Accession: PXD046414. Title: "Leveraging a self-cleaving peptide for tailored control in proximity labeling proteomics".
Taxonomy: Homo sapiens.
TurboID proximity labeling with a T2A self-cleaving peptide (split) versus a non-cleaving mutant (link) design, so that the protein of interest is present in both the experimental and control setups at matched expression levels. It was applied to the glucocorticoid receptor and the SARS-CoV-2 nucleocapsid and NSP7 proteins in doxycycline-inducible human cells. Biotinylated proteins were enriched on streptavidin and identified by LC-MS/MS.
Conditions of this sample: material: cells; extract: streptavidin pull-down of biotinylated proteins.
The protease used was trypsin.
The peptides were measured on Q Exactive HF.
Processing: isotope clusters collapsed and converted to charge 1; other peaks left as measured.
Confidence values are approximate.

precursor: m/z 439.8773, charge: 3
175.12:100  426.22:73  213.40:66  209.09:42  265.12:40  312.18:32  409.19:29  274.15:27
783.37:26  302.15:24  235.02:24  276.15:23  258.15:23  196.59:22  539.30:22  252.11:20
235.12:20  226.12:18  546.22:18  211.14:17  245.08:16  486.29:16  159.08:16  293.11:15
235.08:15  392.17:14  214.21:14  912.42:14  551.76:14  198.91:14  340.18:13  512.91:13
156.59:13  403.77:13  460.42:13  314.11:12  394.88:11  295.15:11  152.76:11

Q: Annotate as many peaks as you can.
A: y2++ at 156.59, y1 at 175.12, b2-NH3 at 226.12, y2-NH3 at 295.15, y2 at 312.18, y3-NH3 at 409.19, y3 at 426.22, y4 at 539.30, y6 at 783.37, y7 at 912.42

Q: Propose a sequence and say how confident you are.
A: NKYEDEINHR
Chance of being right: 99%
Also possible: nothing close